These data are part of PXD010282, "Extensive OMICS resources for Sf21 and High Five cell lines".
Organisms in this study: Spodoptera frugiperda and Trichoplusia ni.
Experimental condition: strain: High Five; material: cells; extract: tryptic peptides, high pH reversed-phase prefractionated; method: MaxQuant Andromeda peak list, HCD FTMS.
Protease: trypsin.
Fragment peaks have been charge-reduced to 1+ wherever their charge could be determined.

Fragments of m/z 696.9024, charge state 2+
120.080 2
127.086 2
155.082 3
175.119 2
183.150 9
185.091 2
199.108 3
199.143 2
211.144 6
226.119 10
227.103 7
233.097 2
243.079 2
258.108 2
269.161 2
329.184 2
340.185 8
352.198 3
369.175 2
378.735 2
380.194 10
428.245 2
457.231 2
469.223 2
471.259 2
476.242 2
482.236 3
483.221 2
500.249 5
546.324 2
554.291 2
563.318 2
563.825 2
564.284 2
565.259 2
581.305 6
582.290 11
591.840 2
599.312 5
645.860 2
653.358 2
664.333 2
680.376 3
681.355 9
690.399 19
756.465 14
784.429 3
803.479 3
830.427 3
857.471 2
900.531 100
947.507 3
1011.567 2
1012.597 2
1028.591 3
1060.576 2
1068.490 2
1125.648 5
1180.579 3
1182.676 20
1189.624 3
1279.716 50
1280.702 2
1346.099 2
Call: LPGPQPLPFLGTR - 0.99
Calculated monoisotopic mass: 1391.7925 Da
Matched intensity: 64%
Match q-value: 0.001
Stretches of unproven order: P8-T12
Labelled peaks: immonium F at 120.080, int(PG-CO) at 127.086, int(PG) at 155.082, y1 at 175.119, a2 at 183.150, b2 at 211.144, int(PQ) at 226.119, int(PGPQ) at 380.194, y10 2+ at 563.318, y11 2+ at 591.840, int(PQPLPF) at 680.376, y6 at 690.399, y7 at 803.479, y8 at 900.531, y9-NH3 at 1011.567, y9 at 1028.591, y10 at 1125.648, y11 at 1182.676, y12 at 1279.716